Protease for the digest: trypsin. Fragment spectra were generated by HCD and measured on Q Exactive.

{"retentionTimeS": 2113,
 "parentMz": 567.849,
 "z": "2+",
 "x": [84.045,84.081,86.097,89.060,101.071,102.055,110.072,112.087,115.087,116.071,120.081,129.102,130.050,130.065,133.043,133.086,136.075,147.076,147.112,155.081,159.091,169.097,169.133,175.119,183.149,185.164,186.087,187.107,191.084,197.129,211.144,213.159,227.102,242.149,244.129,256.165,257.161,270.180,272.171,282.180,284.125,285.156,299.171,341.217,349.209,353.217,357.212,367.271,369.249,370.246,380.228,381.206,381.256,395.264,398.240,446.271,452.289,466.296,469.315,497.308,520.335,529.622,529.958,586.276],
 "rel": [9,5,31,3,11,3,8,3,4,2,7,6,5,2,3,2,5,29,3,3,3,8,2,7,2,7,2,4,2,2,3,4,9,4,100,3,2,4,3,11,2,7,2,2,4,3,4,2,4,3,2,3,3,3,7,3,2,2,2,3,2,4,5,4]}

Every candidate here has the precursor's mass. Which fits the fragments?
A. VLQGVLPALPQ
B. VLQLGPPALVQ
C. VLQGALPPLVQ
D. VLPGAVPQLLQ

A. b and y ions matched: 7 for A, 3 for B, 4 for C and 2 for D.

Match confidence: very strong
Explained peaks: y2 at 244.13, Imm-L/I at 86.10, y1 at 147.08, internal-LPA at 282.18, Imm-Q at 101.07, Imm-Q-NH3 at 84.05, y2-NH3 at 227.10, internal-PA at 169.10, internal-QGV at 285.16, a2 at 185.16, b4 at 398.24, y1-NH3 at 130.05, internal-LQ at 242.15, internal-GVL at 270.18, b2 at 213.16, y3 at 357.21, internal-LP at 211.14, b5 at 497.31, a4 at 370.25, internal-LPAL at 395.26, internal-QG at 186.09, internal-LQG at 299.17, internal-LP-CO at 183.15, a5 at 469.32, b3 at 341.22, b4-H2O at 380.23